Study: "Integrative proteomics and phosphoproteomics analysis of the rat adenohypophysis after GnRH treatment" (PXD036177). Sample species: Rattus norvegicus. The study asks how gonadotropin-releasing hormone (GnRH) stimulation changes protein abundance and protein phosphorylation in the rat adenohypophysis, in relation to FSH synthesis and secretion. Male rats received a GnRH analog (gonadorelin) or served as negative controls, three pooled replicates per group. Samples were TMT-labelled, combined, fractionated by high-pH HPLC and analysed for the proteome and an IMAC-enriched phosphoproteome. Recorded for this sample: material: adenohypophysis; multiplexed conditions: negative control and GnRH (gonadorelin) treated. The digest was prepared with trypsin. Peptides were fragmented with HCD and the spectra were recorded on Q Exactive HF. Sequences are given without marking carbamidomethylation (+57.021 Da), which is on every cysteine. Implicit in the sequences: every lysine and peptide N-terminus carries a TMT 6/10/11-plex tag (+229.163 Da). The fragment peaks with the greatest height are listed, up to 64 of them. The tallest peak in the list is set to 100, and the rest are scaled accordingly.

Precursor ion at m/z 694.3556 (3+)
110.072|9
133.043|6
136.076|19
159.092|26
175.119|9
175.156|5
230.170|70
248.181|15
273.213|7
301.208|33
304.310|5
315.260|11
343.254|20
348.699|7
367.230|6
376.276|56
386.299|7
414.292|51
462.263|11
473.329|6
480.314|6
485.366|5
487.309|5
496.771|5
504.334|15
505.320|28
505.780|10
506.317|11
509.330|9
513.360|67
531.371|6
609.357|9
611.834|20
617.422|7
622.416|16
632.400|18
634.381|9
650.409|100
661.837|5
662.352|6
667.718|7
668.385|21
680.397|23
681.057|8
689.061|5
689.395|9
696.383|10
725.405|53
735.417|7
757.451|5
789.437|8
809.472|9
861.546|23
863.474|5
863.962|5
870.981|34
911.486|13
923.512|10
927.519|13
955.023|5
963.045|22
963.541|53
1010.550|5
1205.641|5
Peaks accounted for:
| m/z | ion |
|---|---|
| 376.276 | y1 +K |
| 505.320 | y2 +E |
| 668.385 | y3 +Y |
| 725.405 | y4 +G |
| 911.486 | y5 +W |
| 367.230 | b1 +H |
| 480.314 | b2 +L |
| 609.357 | b3 +E |
| 696.383 | b4 +S |
| 348.699 | b4++ |
| 809.472 | b5 +L |
| 923.512 | b6 +N |
| 462.263 | b6++ |
| 1010.550 | b7 +S |
| 505.780 | b7++ |
| 487.309 | y2-H2O |
| 496.771 | b7-H2O++ |
| 110.072 | Imm-H |
| 133.043 | Imm-C(cam) |
| 136.076 | Imm-Y |
| 159.092 | Imm-W |
| 230.170 | tag ion |
Peptide call: HLESLNSCWGYEK
Confidence: near certain, 99%
Lower-ranked matches: none close
PTMs: only the fixed ones | Intensity explained: 36% | Backbone bonds with an ion: 12 of 12 | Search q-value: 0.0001 | Protein's organism: Rattus norvegicus | Neutral mass: 2080.045 Da | Order not fixed by the main ion series: none